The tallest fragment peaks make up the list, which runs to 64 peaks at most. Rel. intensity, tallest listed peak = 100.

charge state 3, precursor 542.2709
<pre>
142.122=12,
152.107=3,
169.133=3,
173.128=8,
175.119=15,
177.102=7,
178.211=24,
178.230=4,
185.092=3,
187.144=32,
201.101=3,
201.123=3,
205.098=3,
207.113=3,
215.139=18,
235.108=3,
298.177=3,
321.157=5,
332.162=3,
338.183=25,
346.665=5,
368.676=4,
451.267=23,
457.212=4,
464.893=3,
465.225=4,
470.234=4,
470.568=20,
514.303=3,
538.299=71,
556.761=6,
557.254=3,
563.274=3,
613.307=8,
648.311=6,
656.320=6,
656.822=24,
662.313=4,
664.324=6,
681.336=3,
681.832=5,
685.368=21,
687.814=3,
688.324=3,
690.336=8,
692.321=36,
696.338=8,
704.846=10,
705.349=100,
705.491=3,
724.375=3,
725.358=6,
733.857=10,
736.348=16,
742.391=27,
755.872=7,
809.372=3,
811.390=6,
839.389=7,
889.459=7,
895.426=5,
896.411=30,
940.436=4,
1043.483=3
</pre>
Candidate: ITPSLAEFGFSLYR and an aluminium ion in place of three protons (+23.958 Da), position not fixed by the fragments, probability 90%
Measured neutral mass: 1623.791 Da
Identified fragments:
  175.119 y1
  187.144 a2
  215.139 b2
  298.177 internal-PSL
  321.157 y2-NH3
  338.183 y2
  451.267 y3
  538.299 y4
  557.254 y9++
  648.311 y11-H2O++
  685.368 y5
  724.375 y6-H2O
  725.358 y6-NH3
  736.348 b7
  742.391 y6
  889.459 y7
  940.436 b9

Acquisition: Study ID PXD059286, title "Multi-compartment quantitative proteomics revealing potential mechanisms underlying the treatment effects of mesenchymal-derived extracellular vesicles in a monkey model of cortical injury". The sample comes from Macaca mulatta. Sample details: material: depleted plasma; health: cortical injury of primary motor cortex; time: 14 days after injury (before second infusion). Protease for the digest: trypsin. Acquisition details: instrument Orbitrap Fusion Lumos, fragmentation HCD.